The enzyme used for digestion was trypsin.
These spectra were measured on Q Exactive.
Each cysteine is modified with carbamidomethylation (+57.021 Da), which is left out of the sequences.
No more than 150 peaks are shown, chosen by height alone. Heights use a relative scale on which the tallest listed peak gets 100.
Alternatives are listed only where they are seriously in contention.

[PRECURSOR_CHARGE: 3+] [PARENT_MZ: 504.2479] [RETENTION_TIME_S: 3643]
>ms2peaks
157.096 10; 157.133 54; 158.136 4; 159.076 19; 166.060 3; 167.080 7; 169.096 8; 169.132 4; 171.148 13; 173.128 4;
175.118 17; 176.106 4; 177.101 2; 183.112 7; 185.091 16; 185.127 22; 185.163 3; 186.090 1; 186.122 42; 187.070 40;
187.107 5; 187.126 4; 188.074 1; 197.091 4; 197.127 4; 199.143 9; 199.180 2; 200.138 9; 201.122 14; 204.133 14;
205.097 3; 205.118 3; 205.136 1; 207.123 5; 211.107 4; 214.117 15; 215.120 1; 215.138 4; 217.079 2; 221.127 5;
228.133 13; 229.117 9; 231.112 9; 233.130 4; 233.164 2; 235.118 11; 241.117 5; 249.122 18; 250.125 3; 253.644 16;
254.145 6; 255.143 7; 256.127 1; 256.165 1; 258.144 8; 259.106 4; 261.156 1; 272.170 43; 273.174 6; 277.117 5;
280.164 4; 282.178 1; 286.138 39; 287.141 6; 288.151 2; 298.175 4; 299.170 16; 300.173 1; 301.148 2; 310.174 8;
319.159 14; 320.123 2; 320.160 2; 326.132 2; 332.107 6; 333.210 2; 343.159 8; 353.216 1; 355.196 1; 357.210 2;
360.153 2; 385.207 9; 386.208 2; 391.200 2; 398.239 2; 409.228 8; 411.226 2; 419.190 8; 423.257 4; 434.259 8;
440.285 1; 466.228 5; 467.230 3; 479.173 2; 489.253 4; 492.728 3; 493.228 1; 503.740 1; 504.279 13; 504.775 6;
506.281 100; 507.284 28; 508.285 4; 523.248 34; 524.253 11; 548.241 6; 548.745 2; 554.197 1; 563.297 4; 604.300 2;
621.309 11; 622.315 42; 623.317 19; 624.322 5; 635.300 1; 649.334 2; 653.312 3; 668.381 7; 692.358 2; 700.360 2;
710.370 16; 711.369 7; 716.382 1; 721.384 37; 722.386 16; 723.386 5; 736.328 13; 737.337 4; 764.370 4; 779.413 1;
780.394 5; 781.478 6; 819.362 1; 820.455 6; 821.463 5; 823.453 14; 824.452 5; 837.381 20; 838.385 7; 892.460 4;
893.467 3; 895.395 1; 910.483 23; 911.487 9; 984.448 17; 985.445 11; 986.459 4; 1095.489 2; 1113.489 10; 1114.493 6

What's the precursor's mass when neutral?
Taking the proton mass 1.00728 off the m/z and then multiplying by 3 gives 1509.722 Da.

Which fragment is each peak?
[(175.12, "y1 +R"), (272.17, "y2 +P"), (409.23, "y3 +H"), (205.12, "y3++"), (506.28, "y4 +P"), (253.64, "y4++"), (621.31, "y5 +D"), (736.33, "y6 +D"), (837.38, "y7 +T"), (419.19, "y7++"), (984.45, "y8 +F"), (492.73, "y8++"), (1113.49, "y9 +E"), (185.13, "b2 +AL"), (299.17, "b3 +N"), (398.24, "b4 +V"), (255.14, "y2-NH3"), (489.25, "y4-NH3"), (360.15, "y6-NH3++"), (819.36, "y7-H2O"), (548.24, "y9-H2O++"), (157.13, "a2"), (332.11, "int TDD"), (343.16, "int NVE"), (479.17, "int FTDD"), (158.14, "a2 M+1"), (254.15, "y4++ M+1"), (273.17, "y2 M+1"), (300.17, "b3 M+1"), (493.23, "y8++ M+1"), (507.28, "y4 M+1"), (508.29, "y4 M+2"), (548.75, "y9-H2O++ M+1"), (737.34, "y6 M+1"), (838.39, "y7 M+1"), (985.45, "y8 M+1"), (1114.49, "y9 M+1")]

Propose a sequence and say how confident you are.
ALNVEFTDDPHPR
ID confidence: 99%

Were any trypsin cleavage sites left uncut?
Count: 0.

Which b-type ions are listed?
b2, b3 and b4.

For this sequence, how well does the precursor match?
+0.4 ppm, based on a calculated m/z of 504.2477.

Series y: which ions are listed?
y1, y2, y3, y4, y5, y6, y7, y8 and y9.